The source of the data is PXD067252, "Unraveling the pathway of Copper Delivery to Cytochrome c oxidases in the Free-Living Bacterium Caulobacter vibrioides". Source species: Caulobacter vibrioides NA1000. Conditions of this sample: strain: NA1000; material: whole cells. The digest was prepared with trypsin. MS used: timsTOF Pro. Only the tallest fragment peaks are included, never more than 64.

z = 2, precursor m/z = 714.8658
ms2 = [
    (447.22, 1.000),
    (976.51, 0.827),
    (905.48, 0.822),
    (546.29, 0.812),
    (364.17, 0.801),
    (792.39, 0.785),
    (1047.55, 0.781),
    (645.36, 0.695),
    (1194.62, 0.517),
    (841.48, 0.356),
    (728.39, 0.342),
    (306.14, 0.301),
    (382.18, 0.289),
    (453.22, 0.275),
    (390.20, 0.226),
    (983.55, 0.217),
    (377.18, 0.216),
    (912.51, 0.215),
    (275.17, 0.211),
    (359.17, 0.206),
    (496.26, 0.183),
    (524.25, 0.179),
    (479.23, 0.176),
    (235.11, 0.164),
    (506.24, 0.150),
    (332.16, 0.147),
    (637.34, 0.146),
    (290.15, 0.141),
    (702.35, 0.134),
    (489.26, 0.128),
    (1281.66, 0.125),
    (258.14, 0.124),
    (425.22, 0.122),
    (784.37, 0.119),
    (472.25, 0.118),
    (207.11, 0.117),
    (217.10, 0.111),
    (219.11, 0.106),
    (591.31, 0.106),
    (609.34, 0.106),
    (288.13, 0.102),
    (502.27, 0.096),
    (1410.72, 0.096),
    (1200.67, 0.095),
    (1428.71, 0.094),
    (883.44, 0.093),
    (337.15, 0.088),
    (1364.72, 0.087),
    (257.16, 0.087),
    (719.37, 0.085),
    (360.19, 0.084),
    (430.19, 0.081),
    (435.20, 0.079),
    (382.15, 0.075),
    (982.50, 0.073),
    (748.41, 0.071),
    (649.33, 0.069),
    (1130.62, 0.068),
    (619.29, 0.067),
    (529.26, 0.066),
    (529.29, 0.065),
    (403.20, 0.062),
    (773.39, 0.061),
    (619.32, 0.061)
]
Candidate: FSFAALM[Oxidation]VVGDQK 99%
Monoisotopic mass: 1427.7119 Da
Precursor error: +3.6 ppm
Intensity explained: 87%
Bonds covered: 11 of 12
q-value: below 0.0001
Interpreted peaks:
447.22 y4
976.51 y9
905.48 y8
546.29 y5
364.17 b3-H2O
792.39 y7
1047.55 y10
645.36 y6
1194.62 y11
841.48 y8-CH4SO
728.39 y7-CH4SO
306.14 internal SFA
382.18 b3
453.22 b4
390.20 y3
983.55 y10-CH4SO
377.18 internal SFAA
912.51 y9-CH4SO
275.17 y2
496.26 a5
524.25 b5
235.11 b2
506.24 b5-H2O
332.16 internal ALM[Oxidation]
637.34 b6
290.15 internal FAA
1281.66 y12
258.14 y2-NH3
425.22 a4
784.37 b7
207.11 a2
217.10 b2-H2O
219.11 internal FA
609.34 a6
288.13 internal SFA-H2O
1428.71 p
883.44 b8
257.16 y2-H2O
360.19 internal LM[Oxidation]V
430.19 y4-NH3
435.20 b4-H2O
982.50 b9
1130.62 y11-CH4SO
529.26 y5-NH3
403.20 internal AALM[Oxidation]
619.32 b6-H2O